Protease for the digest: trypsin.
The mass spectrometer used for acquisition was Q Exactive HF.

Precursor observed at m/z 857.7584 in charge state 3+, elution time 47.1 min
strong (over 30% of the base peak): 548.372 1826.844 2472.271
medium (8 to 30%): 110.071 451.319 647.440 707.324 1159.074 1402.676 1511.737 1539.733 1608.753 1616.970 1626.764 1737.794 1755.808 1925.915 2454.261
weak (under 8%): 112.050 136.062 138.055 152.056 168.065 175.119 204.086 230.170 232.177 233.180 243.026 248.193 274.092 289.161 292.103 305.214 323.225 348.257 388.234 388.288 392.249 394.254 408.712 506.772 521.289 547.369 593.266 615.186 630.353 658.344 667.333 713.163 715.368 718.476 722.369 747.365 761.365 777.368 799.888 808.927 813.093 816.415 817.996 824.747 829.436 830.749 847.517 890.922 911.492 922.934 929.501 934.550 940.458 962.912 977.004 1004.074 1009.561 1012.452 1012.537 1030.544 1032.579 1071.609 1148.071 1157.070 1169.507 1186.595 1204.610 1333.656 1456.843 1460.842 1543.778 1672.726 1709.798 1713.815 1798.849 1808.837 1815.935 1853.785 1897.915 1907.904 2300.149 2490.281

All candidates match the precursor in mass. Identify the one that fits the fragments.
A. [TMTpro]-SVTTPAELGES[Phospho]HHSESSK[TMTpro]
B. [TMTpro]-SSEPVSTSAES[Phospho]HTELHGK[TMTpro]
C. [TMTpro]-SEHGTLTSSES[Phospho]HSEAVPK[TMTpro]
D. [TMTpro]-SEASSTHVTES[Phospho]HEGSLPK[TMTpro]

C, namely [TMTpro]-SEHGTLTSSES[Phospho]HSEAVPK[TMTpro]. Matched b and y ions by option: 2 for A, 2 for B, 21 for C and 10 for D.

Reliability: firm
Peak identities: 451.319 = y1, 548.372 = y2, 647.440 = y3, 718.476 = y4, 847.517 = y5, 934.550 = y6, 1071.609 = y7, 392.249 = b1, 521.289 = b2, 658.344 = b3, 715.368 = b4, 816.415 = b5, 408.712 = b5(2+), 929.501 = b6, 1030.544 = b7, 1204.610 = b9, 1333.656 = b10, 667.333 = b10(2+), 1853.785 = b14, 962.912 = b15(2+), 1012.452 = b16(2+), 722.369 = y11-H3PO4(2+), 829.436 = y13-H3PO4(2+), 1815.935 = y15-H3PO4, 977.004 = y16-H3PO4(2+), 911.492 = b6-H2O, 1012.537 = b7-H2O, 506.772 = b7-H2O(2+), 1186.595 = b9-H2O, 1402.676 = b11-H3PO4, 1539.733 = b12-H3PO4, 1626.764 = b13-H3PO4, 1755.808 = b14-H3PO4, 1826.844 = b15-H3PO4, 1925.915 = b16-H3PO4, 630.353 = a3, 110.071 = H immonium, 305.214 = intact tag